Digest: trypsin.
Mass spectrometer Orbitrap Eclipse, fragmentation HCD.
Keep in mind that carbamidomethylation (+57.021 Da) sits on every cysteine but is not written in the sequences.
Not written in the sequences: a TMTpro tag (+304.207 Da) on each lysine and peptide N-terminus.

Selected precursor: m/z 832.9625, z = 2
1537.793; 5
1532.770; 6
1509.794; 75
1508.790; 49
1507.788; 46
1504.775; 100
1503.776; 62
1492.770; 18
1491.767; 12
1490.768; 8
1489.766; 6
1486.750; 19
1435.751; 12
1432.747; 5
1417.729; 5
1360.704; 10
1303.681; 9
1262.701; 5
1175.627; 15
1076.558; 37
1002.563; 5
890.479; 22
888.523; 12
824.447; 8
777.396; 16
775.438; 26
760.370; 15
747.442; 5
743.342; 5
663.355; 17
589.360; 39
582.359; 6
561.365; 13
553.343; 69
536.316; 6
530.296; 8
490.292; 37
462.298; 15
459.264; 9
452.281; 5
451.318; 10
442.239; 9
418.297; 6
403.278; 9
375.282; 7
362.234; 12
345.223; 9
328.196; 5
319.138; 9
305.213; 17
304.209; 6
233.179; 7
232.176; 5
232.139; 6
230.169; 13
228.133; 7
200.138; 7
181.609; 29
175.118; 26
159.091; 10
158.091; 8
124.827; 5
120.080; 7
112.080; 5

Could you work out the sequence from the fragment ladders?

The 2+ precursor ion, m/z 832.9625, has neutral mass 1663.910 Da.

Beginning at water plus a proton (19.018), read the y ions from the C-terminus:
y1 175.118: +156.100 = R
y2 232.139: +57.021 = G
y3 345.223: +113.084 = L/I
y4 459.264: +114.041 = N
y6 663.355: +204.091 = a gap that may be F + G (this step gives no order)
y7 777.396: +114.041 = N
y8 890.479: +113.083 = L/I
y9 1076.558: +186.079 = W
y10 1175.627: +99.069 = V
y11 1303.681: +128.054 = Q
From the last y ion to the intact peptide (MH+): 361.24 = G with the terminal +304.21

b series, N-terminal residue first, counted from a proton (1.007):
b1 362.234: +361.227 = G with the terminal +304.21
b2 490.292: +128.058 = Q
b3 589.360: +99.068 = V
b4 775.438: +186.078 = W
b5 888.523: +113.085 = L/I
b6 1002.563: +114.040 = N

Together the steps give GQVWLN[204.091 Da]NLGR, with each open stretch written as its mass. Mass does not tell L from I, so L stands for either.

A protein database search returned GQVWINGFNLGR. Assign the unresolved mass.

The gap of 204.091 is GF, calculated 204.090.
Calculated mass 1663.912 Da; observed 1663.910 Da.

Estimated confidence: 0.99
Marked peaks: imm F 120.080, y1-NH3 158.091, imm W 159.091, y1 175.118, y2 232.139, whole tag 305.213, NGF internal 319.138, y3-NH3 328.196, y3 345.223, b1 362.234, y4-NH3 442.239, y4 459.264, a2 462.298, b2 490.292, a3 561.365, b3 589.360, y6 663.355, a4 747.442, y7-NH3 760.370, b4 775.438, y7 777.396, p-NH3^2 824.447, b5 888.523, y8 890.479, b6 1002.563, y9 1076.558, y10 1175.627, y11 1303.681